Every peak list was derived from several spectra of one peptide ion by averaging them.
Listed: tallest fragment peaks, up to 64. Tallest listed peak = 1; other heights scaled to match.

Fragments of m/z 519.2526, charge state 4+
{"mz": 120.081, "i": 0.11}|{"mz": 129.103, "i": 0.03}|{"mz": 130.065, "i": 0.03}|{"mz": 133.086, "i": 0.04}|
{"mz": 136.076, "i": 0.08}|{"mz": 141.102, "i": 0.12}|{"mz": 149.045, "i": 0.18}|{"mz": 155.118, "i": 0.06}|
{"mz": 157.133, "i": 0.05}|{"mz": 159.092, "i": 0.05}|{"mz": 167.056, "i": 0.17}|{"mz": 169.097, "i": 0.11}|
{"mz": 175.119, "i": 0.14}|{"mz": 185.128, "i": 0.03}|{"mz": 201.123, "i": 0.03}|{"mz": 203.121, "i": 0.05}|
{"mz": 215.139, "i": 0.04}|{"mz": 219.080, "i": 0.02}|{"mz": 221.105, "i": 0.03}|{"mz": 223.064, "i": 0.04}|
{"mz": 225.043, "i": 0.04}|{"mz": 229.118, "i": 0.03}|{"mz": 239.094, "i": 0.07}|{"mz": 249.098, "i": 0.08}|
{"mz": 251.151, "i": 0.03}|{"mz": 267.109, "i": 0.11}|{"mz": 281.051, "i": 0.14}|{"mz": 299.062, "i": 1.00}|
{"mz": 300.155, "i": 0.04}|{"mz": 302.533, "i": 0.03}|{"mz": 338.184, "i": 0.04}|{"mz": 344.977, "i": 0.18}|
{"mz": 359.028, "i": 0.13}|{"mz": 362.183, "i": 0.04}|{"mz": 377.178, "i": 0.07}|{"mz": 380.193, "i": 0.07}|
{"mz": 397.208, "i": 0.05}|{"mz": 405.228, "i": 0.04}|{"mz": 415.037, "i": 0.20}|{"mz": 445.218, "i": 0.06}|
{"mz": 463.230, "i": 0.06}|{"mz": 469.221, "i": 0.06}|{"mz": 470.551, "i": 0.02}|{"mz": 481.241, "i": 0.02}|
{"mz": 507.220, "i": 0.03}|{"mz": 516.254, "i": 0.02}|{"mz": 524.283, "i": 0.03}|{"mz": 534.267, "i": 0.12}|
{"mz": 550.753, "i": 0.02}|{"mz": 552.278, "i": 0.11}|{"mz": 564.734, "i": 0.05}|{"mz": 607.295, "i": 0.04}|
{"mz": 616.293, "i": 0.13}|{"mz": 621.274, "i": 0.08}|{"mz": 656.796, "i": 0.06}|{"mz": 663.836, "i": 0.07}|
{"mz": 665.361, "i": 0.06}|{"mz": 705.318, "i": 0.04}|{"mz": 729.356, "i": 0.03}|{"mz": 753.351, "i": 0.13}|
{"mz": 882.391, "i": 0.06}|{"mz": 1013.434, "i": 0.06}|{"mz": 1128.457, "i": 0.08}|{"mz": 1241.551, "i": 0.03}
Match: EHLTALPALDMEHFMYR (prob. 99%)
Modifications: none
Elemental formula: C93H140N24O26S2
Calculated mass: 2072.9812 Da
Explained intensity: 39%
Bonds covered: 15 of 16
From protein: Uncharacterized protein YbjD (ybjD, P75828)
Order not fixed by the main ion series: E1-H2
Fragment ions: y1 at 175.119, y2 at 338.184, y3 at 469.221, y4 at 616.293, y5 at 753.351, y5^2 at 377.178, y6 at 882.391, y7 at 1013.434, y7^2 at 507.220, y8 at 1128.457, y8^2 at 564.734, y9 at 1241.551, y9^2 at 621.274, y10^2 at 656.796, y11^2 at 705.318, y11^3 at 470.551, b2 at 267.109, b3 at 380.193, b4 at 481.241, b5 at 552.278, b6 at 665.361, b2-18 at 249.098, b3-18 at 362.183, b4-18 at 463.230, b5-18 at 534.267, a5 at 524.283, int. ALD at 300.155, int. PALD at 397.208, imm F at 120.081, imm Y at 136.076

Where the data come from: Source organism: Escherichia coli. Method used for fragmentation: HCD.